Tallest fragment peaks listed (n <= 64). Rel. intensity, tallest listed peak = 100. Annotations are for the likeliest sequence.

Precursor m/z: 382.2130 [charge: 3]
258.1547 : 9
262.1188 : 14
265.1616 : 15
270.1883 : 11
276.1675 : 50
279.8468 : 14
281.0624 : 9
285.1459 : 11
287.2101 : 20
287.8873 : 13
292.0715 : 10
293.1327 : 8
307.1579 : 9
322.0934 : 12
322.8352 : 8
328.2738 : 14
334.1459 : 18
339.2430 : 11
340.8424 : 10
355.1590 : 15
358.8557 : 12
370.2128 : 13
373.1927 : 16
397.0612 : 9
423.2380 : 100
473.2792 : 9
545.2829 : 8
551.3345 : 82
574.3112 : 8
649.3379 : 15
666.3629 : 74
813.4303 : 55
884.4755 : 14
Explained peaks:
mz,ion
258.1547,y2-H2O
276.1675,y2
423.2380,y3
551.3345,y4
649.3379,y5-NH3
666.3629,y5
813.4303,y6
884.4755,y7
Matches:
1. IFAFDKFTR (prob. 99%)
Modifications: none
Elemental formula: C56H81N13O13
Theoretical neutral mass: 1143.6077 Da
Matched intensity: 57%
Bonds covered: 6 of 8
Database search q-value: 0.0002
Precursor neutral mass: 1143.617 Da
Order taken from the database: I1-F2, T8-R9

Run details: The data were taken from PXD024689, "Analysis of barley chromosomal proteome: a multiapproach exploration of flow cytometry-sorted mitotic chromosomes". Species of origin: Hordeum vulgare. Formaldehyde-fixed flow-sorted chromosomes were decrosslinked by heat, DNA digested by nuclease, proteins digested with trypsin in-gel or in-solution, peptides fractionated by SCX or reversed-phase microgradient, then nanoLC-MS/MS on a maXis UHR-Q-TOF, top-5 data-dependent CID. Experimental condition: strain: Morex. Enzyme: trypsin. Data acquired on maXis.